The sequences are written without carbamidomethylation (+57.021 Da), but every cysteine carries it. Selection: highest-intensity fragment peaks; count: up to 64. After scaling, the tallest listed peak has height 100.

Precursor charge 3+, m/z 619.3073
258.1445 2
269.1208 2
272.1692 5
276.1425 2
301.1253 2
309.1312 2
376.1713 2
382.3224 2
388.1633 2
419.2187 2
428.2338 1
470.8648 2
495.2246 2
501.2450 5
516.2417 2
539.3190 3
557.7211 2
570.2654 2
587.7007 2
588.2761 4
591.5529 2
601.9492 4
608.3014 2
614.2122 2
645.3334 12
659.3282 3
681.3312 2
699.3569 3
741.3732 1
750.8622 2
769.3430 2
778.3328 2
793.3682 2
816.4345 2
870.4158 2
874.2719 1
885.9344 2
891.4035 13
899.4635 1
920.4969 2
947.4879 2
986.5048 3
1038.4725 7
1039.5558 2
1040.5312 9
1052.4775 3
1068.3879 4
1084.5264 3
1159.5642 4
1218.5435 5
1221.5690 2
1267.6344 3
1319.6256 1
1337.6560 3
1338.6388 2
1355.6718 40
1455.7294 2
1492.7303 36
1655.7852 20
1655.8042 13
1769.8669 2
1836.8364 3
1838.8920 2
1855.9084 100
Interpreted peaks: 272.17 y2 +PR, 1040.53 y8, 1355.67 y11 +SVE, 1492.73 y12 +H, 1655.79 y13 +Y, 501.25 b4, 588.28 b5 +S, 1455.73 b12, 681.33 y6-NH3, 419.22 y7-NH3 2+, 1337.66 y11-H2O, 1338.64 y11-NH3, 570.27 b5-H2O, 1855.91 precursor, 388.16 int. YHS
Peptide matches:
#1 SLYHSVEWRPAEEPR (99%)
Formula: C83H122N24O25; Explained intensity: 62%; Protein: Procollagen galactosyltransferase 1 (COLGALT1, Q8NBJ5); Organism: Homo sapiens

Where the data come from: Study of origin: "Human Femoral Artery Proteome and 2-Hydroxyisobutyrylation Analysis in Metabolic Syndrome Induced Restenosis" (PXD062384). Sample species: Homo sapiens. Digested with trypsin. What were the spectra measured on? timsTOF Pro. Processing: isotope clusters collapsed and converted to charge 1; other peaks left as measured.